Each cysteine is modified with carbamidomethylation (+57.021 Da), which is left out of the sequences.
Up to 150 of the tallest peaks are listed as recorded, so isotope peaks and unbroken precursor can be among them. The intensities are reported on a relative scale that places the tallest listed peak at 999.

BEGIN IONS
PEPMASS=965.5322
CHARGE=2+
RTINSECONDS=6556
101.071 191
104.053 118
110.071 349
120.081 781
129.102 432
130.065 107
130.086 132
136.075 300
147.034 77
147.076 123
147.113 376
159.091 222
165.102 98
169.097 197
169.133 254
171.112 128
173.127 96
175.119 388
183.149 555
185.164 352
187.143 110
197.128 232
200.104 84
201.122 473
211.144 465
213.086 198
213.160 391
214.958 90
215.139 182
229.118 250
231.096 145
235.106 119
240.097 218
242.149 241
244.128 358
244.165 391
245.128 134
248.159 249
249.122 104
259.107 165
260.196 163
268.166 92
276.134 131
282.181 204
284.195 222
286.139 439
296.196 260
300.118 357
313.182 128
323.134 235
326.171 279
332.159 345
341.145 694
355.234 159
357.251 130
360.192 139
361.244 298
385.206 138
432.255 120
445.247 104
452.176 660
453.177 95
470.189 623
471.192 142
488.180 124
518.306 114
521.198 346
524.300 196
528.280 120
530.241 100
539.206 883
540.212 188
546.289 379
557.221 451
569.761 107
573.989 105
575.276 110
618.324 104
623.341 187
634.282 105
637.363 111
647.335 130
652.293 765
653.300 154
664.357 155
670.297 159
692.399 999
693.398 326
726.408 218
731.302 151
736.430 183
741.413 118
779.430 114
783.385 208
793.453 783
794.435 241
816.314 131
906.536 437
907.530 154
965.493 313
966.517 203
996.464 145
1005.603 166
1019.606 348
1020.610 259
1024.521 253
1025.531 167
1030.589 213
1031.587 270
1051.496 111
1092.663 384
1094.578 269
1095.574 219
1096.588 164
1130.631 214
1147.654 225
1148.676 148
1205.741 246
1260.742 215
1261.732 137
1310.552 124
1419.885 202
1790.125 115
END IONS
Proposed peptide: [-17.0265]-QQTESLLQLLTPAYITK (99%)
Modified residues: cyclisation to pyroglutamate on the N-terminus
Theoretical neutral mass: 1929.0459 Da
Bond coverage: 14 of 16
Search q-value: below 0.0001
Protein match: Sentrin-specific protease 8 (SENP8, Q96LD8)
Measured neutral mass: 1929.050 Da
Residues the ladder does not order: Q1-Q2, P12-A13
Matched peaks:
692.399 → y6
539.206 → b5-H2O
793.453 → y7
652.293 → b6-H2O
341.145 → b3
452.176 → b4-H2O
470.189 → b4
557.221 → b5
906.536 → y8
129.102 → y1-H2O
546.289 → PAYIT internal
147.113 → y1
1019.606 → y9
332.159 → PAY internal
693.398 → y6 isotope
136.075 → imm Y
361.244 → y3
1020.610 → y9 isotope
1024.521 → b9
248.159 → y2
323.134 → b3-H2O
1147.654 → y10
240.097 → b2
1260.742 → y11
1130.631 → y10-NH3
783.385 → b7
524.300 → y4
101.071 → imm Q
540.212 → b5-H2O isotope
1025.531 → b9 isotope
355.234 → LLQ internal
670.297 → b6
653.300 → b6-H2O isotope
471.192 → b4 isotope
130.086 → y1-NH3
445.247 → y8-NH3++
453.177 → b4-H2O isotope

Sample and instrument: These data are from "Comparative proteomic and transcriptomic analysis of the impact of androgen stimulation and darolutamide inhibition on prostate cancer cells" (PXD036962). The biological source of the sample is Homo sapiens. Recorded for this sample: strain: VCaP; material: prostate cancer cell line. For digestion, trypsin was used. Acquisition details: instrument Q Exactive Plus, fragmentation HCD.